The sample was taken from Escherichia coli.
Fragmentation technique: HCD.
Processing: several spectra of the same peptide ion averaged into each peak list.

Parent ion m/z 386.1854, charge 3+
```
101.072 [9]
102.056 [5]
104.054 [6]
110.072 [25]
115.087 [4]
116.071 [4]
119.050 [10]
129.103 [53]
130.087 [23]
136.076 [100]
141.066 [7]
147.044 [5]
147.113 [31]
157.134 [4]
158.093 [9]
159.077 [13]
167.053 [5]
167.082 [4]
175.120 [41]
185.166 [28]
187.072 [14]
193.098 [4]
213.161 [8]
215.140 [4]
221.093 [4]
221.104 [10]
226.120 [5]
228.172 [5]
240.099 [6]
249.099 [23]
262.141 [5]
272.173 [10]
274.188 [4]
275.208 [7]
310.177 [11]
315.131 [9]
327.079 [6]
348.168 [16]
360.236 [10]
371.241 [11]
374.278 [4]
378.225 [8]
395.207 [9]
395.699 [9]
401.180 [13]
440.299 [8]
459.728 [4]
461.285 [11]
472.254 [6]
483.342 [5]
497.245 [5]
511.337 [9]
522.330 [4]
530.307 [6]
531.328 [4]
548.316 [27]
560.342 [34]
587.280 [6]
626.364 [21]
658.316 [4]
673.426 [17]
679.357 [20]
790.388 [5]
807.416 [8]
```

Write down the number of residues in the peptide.
Residues: 10.

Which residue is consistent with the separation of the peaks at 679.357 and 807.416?
The gap equals 128.059 and corresponds to glutamine (Q), which has a residue mass of 128.059.

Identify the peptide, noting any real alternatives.
1) YGEQMSTGKR: confident, 99%

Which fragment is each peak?
Imm-Q: 101.072
Imm-E: 102.056
Imm-M: 104.054
Imm-Y: 136.076
y1-NH3: 158.093
y1: 175.120
a2: 193.098
b2: 221.093
GEQ internal: 315.131
y3: 360.236
y7-H2O++: 395.207
y7-NH3++: 395.699
y8-H2O++: 459.728
y4: 461.285
y9++: 497.245
y5-H2O: 530.307
y5: 548.316
y6: 679.357
y7-NH3: 790.388
y7: 807.416

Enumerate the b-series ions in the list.
b2.

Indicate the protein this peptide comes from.
Flagellar hook-associated protein 3 (flgL, P29744), residues 26 to 35.

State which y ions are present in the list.
y1, y3, y4, y5, y6, y7 and y9.